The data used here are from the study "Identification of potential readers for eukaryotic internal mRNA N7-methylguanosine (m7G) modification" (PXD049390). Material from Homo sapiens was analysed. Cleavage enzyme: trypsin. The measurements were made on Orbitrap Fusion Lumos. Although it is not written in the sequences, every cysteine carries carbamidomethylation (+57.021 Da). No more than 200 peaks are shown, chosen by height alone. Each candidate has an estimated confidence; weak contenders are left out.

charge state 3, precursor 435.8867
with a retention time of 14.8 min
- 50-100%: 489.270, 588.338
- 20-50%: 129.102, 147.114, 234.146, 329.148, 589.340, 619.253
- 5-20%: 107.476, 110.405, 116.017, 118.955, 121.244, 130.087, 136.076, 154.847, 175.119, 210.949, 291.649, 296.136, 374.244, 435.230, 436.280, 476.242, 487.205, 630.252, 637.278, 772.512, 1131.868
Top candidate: SKENCVVDNIK (0.99)
PTMs: only the fixed ones | Elemental formula: C53H92N16O20S | Monoisotopic mass: 1304.6395 Da | Explained intensity: 56% | Bonds covered: 5 of 10 | Source protein: DNA-directed RNA polymerase I subunit RPA2 (POLR1B, Q9H9Y6) | Organism: Homo sapiens | Measured neutral mass: 1304.638 Da | Residues the ladder does not order: S1-C5, N9-I10
Identified fragments: y1 (147.114) | y3 (374.244) | y4 (489.270) | y5 (588.338) | b5 (619.253) | y1-H2O (129.102) | y1-NH3 (130.087) | internal VDN (329.148) | y5+i (589.340)